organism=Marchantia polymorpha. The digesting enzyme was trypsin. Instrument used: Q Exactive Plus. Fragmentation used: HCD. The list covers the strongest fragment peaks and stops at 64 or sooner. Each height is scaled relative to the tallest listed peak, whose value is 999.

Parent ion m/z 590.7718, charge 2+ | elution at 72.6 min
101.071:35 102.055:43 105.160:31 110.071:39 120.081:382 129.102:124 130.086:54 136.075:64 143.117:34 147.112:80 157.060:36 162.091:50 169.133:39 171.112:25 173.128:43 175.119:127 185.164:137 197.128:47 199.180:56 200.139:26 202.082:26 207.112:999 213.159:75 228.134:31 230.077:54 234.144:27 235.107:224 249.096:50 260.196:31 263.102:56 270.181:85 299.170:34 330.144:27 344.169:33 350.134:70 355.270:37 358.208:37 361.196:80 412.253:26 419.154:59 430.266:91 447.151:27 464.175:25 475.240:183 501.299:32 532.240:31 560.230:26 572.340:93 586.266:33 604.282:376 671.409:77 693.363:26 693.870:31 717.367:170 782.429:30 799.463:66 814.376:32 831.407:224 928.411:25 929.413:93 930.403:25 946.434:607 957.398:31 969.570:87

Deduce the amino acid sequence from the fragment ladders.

The uncharged mass of the precursor at m/z 590.7718 (2+) is 1179.529 Da.

y series, reading in from the C-terminus, initial value water plus a proton (19.018):
y1 175.119: +156.101 = R
y2 361.196: +186.077 = W
y3 475.240: +114.044 = N
y4 604.282: +129.042 = E
y5 717.367: +113.085 = L/I
y6 831.407: +114.040 = N
y7 946.434: +115.027 = D
MH+ minus the last y ion: 234.10 = maybe A + Y, or F + S, or H + P; order not shown

b ladder (N-terminus first), start = proton (1.007):
b2 235.107: +234.100 = maybe A + Y, or F + S, or H + P; order not shown
b3 350.134: +115.027 = D
b4 464.175: +114.041 = N

Combined: <234.100>DNLENWR. These steps give only the mass of each gap. Leu and Ile weigh the same, so both are written L.

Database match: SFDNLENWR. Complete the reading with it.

234.100 Da is SF, whose residues add up to 234.100.
Total: 1179.531 Da calculated, 1179.529 Da from the precursor.

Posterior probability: 99%
Fragment assignments: 207.112 a2 | 946.434 y7 | 120.081 immonium F | 604.282 y4 | 235.107 b2 | 831.407 y6 | 475.240 y3 | 717.367 y5 | 175.119 y1 | 929.413 y7-NH3 | 361.196 y2 | 350.134 b3 | 263.102 internal FD | 230.077 internal DN | 102.055 immonium E | 344.169 y2-NH3 | 586.266 y4-H2O | 814.376 y6-NH3 | 228.134 internal NL | 447.151 b4-NH3 | 202.082 internal DN-CO | 560.230 b5-NH3 | 200.139 internal NL-CO | 464.175 b4